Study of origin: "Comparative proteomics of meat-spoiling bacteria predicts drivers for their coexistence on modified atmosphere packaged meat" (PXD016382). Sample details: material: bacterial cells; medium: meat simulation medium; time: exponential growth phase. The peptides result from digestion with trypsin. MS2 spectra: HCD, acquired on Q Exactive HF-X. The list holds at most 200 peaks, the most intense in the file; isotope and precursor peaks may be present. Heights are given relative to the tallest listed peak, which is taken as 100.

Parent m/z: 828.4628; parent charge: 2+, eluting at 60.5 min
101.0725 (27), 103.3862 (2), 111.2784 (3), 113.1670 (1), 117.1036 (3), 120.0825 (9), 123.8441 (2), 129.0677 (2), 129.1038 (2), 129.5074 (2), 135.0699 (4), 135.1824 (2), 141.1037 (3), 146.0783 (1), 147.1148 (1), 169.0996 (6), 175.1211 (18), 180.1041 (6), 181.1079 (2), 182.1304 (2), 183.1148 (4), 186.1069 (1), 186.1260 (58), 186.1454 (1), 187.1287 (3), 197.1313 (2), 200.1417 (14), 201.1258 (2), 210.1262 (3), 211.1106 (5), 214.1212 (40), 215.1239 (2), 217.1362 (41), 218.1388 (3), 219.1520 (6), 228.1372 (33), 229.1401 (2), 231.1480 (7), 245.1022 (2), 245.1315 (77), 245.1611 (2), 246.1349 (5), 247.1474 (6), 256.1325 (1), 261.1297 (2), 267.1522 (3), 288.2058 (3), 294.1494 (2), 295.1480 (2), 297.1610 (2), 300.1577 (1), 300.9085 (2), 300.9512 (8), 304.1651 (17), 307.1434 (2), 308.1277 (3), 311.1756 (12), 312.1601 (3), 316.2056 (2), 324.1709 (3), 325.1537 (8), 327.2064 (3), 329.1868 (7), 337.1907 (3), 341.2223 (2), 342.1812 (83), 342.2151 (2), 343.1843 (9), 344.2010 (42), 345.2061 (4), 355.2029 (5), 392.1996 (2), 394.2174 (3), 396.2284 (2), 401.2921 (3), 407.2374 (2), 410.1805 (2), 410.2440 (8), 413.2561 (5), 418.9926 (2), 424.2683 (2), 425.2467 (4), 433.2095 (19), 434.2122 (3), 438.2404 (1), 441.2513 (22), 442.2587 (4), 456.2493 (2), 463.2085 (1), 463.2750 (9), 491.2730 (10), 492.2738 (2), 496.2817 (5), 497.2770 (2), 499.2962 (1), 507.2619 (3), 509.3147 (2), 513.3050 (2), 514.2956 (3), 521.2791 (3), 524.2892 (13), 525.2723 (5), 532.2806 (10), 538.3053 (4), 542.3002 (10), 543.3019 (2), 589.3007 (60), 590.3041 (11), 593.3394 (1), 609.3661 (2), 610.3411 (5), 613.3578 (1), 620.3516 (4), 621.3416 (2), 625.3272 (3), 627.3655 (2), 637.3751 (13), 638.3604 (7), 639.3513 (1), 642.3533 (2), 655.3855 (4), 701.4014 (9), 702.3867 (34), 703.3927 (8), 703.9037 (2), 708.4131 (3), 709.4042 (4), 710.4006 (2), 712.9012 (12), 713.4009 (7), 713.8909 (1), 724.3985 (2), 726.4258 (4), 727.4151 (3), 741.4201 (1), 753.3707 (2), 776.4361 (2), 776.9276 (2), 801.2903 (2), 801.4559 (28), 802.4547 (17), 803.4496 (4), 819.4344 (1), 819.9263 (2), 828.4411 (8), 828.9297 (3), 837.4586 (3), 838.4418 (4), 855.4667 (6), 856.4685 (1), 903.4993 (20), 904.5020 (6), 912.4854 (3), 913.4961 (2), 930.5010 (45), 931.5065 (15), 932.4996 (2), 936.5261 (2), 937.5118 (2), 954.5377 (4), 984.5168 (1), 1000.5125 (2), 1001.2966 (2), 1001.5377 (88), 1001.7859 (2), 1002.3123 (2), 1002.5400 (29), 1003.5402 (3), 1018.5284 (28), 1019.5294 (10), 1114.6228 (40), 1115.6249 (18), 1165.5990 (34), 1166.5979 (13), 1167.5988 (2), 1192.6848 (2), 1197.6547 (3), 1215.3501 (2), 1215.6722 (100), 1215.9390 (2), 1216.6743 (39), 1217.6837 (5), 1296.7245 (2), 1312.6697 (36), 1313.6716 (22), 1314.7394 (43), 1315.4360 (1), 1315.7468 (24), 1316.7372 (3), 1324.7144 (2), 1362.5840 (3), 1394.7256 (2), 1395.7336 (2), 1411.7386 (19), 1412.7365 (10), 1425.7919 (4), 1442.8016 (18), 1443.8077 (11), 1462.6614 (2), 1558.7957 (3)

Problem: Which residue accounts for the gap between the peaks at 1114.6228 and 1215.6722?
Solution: gap=101.0494; residue=threonine (T); residue mass=101.0477

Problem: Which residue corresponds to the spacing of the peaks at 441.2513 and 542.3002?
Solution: Observed difference: 101.0489. Matching residue: threonine (T). Residue mass: 101.0477.

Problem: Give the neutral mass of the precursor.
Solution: 1654.911 Da [(m/z − 1.00728) × 2].

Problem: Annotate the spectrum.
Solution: 175.12 is y1, 304.17 is y2, 433.21 is y3, 532.28 is y4, 589.30 is y5, 702.39 is y6, 801.46 is y7, 930.50 is y8, 1001.54 is y9, 1114.62 is y10, 1215.67 is y11, 1314.74 is y12, 1442.80 is y13, 214.12 is b2, 342.18 is b3, 441.25 is b4, 542.30 is b5, 655.39 is b6, 726.43 is b7, 855.47 is b8, 954.54 is b9, 912.49 is y8-H2O, 984.52 is y9-NH3, 1197.65 is y11-H2O, 1296.72 is y12-H2O, 712.90 is y13-H2O²⁺, 324.17 is b3-H2O, 325.15 is b3-NH3, 524.29 is b5-H2O, 525.27 is b5-NH3, 637.38 is b6-H2O, 638.36 is b6-NH3, 708.41 is b7-H2O, 837.46 is b8-H2O, 838.44 is b8-NH3, 936.53 is b9-H2O, 937.51 is b9-NH3, 186.13 is a2, 413.26 is a4, 183.11 is int. VT-H2O, 200.14 is int. VQ-CO, 201.13 is int. VT, 228.14 is int. VQ, 300.16 is int. AEV, 311.18 is int. QVT-H2O, 327.21 is int. VQV, 329.19 is int. QVT, 101.07 is immonium Q, 187.13 is a2 13C, 215.12 is b2 13C, 229.14 is int. VQ 13C, 343.18 is b3 13C, 434.21 is y3 13C, 442.26 is b4 13C, 543.30 is b5 13C, 590.30 is y5 13C, 703.39 is y6 13C, 713.40 is y13-H2O²⁺ 13C, 802.45 is y7 13C, 856.47 is b8 13C, 913.50 is y8-H2O 13C, 931.51 is y8 13C, 1002.54 is y9 13C, 1003.54 is y9 13C2, 1115.62 is y10 13C, 1216.67 is y11 13C, 1217.68 is y11 13C2, 1315.75 is y12 13C, 1443.81 is y13 13C

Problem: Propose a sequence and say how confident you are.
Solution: NVQVTLAEVLGVEER (99%)

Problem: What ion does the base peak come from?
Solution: The peak at m/z 1215.6722 belongs to y11, i.e. the last 11 residues (TLAEVLGVEER), charge 1+.